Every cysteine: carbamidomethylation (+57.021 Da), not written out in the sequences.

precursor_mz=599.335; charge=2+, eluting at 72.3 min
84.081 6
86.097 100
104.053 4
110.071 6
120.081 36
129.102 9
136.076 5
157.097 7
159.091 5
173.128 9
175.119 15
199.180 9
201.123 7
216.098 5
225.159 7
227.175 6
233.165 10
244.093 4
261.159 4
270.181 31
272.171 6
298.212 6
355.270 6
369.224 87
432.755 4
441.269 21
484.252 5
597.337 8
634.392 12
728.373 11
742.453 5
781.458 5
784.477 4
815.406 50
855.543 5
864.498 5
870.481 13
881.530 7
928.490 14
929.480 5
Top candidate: VGLISMIDPPR
P(correct): 90%
Other candidates: VGLLSMIDPPR 10%
Mass alone cannot separate the I and L versions.
Modifications: none; Chemical formula: C53H92N14O15S; Cleavages seen: 9 of 10
What each peak is, taking the likeliest candidate: 86.097 is immonium L/I, 369.224 is y(3)+, 815.406 is y(7)+, 270.181 is b(3)+, 175.119 is y(1)+, 928.490 is y(8)+, 728.373 is y(6)+, 129.102 is a(2)+, 173.128 is internal-IS-CO, 199.180 is internal-LI-CO, 597.337 is y(5)+, 201.123 is internal-IS, 157.097 is b(2)+, 272.171 is y(2)+, 227.175 is internal-LI, 484.252 is y(4)+, 104.053 is immonium M

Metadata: The sample material stems from Homo sapiens. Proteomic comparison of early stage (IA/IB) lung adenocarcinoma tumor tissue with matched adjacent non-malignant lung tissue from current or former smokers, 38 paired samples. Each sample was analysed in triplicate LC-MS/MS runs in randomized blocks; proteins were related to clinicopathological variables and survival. The sample: material: lung tissue; clinical group: lung adenocarcinoma tumor; method: nanoLC-MS/MS, Q Exactive Plus, data-dependent, label-free. The method of fragmentation was HCD.